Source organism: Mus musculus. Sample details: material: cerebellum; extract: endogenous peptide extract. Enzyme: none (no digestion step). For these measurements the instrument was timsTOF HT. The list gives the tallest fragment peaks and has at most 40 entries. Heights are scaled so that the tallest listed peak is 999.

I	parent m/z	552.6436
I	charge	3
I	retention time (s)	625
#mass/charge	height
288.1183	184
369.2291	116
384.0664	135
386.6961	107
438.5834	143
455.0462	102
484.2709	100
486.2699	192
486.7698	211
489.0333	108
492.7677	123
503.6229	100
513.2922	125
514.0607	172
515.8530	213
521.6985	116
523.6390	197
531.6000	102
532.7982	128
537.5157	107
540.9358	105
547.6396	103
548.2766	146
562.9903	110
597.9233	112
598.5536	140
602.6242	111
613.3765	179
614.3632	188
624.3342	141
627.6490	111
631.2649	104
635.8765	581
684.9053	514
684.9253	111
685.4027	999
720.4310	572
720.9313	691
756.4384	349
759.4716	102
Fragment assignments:
614.36 y6
685.40 y7
756.44 y8
684.91 y14++
720.43 y15++
523.64 y16+++
288.12 b3
386.70 b8++
486.27 b10++
486.77 b10++ iso1
720.93 y15++ iso1
Proposed sequence: SEAVSRAAKAAGARPLT, very likely
Formula: C69H122N24O23 | Precursor mass error: -1.5 ppm | Explained intensity: 51% | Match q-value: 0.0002 | Protein: Large proline-rich protein BAG6 (Bag6, Q9Z1R2) | Protein positions: 1086-1102 | Neutral mass: 1654.909 Da